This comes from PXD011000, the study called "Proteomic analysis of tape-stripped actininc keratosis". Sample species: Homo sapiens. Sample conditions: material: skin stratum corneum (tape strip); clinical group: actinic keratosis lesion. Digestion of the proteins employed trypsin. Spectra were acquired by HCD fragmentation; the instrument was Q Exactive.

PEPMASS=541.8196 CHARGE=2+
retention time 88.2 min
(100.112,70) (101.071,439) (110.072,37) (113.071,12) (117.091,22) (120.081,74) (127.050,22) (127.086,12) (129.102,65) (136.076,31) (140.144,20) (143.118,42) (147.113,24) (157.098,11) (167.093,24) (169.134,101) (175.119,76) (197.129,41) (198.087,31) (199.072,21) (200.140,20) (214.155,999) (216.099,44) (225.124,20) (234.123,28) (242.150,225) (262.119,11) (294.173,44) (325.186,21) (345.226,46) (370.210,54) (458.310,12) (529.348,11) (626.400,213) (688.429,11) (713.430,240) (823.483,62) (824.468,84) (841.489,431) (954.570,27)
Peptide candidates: {"(cam)-ALQSPALGLR": "75%"}
Observed mass: 1081.625 Da
Assignments:
* 101.071 = a1
* 175.119 = y1
* 198.087 = int. QS-H2O
* 214.155 = a2
* 216.099 = int. QS
* 242.150 = b2
* 345.226 = y3
* 370.210 = b3
* 458.310 = y4
* 529.348 = y5
* 626.400 = y6
* 713.430 = y7
* 823.483 = y8-H2O
* 824.468 = y8-NH3
* 841.489 = y8
* 954.570 = y9